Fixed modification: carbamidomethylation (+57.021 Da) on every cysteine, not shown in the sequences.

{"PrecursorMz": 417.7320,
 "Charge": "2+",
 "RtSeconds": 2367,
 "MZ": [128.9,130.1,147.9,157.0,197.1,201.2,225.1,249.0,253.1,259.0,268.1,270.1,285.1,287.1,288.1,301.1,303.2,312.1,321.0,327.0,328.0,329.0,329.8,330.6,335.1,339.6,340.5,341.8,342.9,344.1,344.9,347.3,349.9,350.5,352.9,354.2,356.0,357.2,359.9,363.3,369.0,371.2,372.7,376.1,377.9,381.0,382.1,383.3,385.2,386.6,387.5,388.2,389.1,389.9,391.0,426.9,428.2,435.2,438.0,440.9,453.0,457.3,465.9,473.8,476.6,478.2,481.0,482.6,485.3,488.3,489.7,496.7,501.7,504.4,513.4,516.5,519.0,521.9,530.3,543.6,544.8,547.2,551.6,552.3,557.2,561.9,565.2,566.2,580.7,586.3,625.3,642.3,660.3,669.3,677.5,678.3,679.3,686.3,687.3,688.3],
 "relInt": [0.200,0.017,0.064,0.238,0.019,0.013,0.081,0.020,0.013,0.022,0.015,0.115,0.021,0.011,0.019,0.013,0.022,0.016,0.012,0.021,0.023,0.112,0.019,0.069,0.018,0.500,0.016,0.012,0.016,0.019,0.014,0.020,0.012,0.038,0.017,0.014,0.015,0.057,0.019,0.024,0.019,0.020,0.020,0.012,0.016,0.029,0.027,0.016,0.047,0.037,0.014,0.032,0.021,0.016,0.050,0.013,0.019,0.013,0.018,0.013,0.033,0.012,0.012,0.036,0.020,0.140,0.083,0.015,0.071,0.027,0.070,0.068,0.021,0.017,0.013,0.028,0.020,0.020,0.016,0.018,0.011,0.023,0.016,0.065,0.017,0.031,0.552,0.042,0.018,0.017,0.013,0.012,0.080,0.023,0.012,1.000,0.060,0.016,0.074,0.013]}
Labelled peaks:
147.9: y1 +E
478.2: y4 +KTT
565.2: y5 +S
678.3: y6 +L
339.6: y6^2
157.0: b2 +GV
270.1: b3 +L
357.2: b4 +S
485.3: b5 +K
687.3: b7 +TT
547.2: y5-H2O
660.3: y6-H2O
669.3: b7-H2O
128.9: a2
566.2: y5 M+1
679.3: y6 M+1
688.3: b7 M+1
Peptide call: GVLSKTTE, 0.99
Mods: none
Molecular formula: C35H63N9O14
Theoretical neutral mass: 833.4494 Da
Share of listed intensity explained: 62%
Bonds covered: 5 of 7
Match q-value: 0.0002
From protein: ATP synthase subunit alpha, mitochondrial (atp1, P24487)
Location: 515-522
Residues the ladder does not order: G1-V2

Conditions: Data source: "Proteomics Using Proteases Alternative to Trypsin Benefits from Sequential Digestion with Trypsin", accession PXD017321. The specimen is from Schizosaccharomyces pombe OY26. Sample conditions: strain: oy26; material: whole cell lysate; extract: in-gel digest with GluC. Digested with Glu-C. Instrument = LTQ Orbitrap Elite; fragmentation = CID. MS2 resolution: low (0.5 m/z tolerance).